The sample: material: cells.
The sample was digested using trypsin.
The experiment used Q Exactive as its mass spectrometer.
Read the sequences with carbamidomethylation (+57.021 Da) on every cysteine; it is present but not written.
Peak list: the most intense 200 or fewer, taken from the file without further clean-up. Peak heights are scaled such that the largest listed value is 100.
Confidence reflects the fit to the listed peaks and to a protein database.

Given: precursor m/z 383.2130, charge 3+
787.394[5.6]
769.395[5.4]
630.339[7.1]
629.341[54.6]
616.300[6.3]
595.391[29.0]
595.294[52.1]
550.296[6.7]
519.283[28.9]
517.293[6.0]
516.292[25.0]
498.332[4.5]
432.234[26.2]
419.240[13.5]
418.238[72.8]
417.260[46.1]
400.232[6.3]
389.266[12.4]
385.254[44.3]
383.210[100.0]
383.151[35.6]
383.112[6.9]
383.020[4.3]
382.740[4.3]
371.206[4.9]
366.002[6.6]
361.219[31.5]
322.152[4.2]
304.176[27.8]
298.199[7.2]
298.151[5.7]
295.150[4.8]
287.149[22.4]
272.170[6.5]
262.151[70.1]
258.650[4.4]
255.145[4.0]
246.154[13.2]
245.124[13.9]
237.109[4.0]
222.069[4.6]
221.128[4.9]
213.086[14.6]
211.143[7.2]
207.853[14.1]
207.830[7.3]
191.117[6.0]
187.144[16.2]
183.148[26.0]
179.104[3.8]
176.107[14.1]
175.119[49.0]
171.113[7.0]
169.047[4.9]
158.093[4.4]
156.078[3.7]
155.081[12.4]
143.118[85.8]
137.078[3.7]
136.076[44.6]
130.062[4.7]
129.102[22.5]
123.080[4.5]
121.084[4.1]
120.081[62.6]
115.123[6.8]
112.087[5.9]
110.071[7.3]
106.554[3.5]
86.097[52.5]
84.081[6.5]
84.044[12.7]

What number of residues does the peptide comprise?
Number of residues: 10.

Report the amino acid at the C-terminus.
Arginine [R].

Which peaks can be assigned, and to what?
immonium L/I	86.10
immonium R-NH3	112.09
immonium F	120.08
immonium F M+1	121.08
y_1-NH3	158.09
y_1	175.12
int(LP-CO)	183.15
int(LP)	211.14
int(PD)	213.09
y_2-NH3	245.12
y_2	262.15
b_2-NH3	287.15
b_2	304.18
y_3	361.22
precursor^3	383.21
a_3	389.27
b_3-NH3	400.23
b_3	417.26
y_4	418.24
y_4 M+1	419.24
y_5	519.28
y_6-H2O	616.30
b_5	629.34
b_5 M+1	630.34
b_7-H2O	769.40

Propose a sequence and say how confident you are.
FRLPDTGVSR [0.99]

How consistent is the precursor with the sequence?
Taking 383.2121 as the calculated m/z, the error equals +2.3 ppm.